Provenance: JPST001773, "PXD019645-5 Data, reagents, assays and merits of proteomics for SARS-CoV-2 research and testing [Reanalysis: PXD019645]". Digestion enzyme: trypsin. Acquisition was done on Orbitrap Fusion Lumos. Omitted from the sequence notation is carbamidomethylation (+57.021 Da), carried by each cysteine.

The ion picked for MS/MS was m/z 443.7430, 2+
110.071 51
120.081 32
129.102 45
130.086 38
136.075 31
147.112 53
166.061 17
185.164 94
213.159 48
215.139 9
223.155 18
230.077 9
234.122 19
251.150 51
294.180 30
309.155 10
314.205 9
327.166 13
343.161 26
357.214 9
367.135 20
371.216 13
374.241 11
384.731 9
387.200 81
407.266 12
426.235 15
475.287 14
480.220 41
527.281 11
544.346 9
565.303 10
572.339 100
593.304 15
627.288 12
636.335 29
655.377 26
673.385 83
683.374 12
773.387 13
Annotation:
y1: 147.112
y2: 294.180
y3: 407.266
y5: 636.335
y6: 773.387
y6^2+: 387.200
b2: 251.150
b4: 480.220
b5: 593.304
y1-18: 129.102
y1-17: 130.086
a2: 223.155
int ND: 230.077
int NDL: 343.161
int HND: 367.135
immonium H: 110.071
immonium F: 120.081
Top hit: LHNDLFK
How sure: 98%
Mods: none; Monoisotopic mass: 885.4709 Da; Precursor mass error: +0.7 ppm; Share of listed intensity explained: 49%; Cleavages seen: 5 of 6